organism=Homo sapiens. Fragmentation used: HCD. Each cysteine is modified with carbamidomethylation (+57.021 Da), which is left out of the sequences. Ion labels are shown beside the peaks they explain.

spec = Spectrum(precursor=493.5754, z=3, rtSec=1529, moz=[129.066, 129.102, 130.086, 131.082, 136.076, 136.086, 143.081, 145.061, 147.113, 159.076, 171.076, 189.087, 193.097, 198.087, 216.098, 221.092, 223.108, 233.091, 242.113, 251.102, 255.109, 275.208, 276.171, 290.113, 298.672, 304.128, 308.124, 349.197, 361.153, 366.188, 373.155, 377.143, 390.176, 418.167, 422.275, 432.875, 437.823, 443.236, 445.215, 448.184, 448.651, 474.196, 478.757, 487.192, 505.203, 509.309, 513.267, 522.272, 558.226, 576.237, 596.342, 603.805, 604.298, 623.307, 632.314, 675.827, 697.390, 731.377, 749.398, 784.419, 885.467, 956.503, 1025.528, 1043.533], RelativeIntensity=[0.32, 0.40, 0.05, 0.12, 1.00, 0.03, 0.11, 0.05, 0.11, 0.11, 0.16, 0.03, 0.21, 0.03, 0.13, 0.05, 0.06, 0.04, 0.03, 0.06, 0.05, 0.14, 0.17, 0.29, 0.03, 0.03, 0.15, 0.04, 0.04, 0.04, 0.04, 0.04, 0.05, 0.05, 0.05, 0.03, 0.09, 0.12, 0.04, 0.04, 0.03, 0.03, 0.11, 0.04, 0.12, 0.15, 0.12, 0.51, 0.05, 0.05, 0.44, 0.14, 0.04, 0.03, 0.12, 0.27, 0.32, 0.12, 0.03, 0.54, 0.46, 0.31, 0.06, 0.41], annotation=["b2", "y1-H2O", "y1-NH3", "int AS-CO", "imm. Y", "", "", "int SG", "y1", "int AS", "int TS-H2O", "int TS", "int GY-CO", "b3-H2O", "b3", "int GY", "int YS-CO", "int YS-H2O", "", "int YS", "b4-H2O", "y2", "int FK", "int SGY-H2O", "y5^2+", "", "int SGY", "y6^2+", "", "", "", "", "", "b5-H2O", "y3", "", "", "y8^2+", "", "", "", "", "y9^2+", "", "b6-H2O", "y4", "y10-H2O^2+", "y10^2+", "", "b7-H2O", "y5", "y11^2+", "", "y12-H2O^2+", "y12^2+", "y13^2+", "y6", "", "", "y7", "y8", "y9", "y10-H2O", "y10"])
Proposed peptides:
#1 GASGYSATSTSSFKK | 0.99
Mods: none | Monoisotopic mass: 1477.7049 Da | Species: Homo sapiens | Stretches of unproven order: G1-A2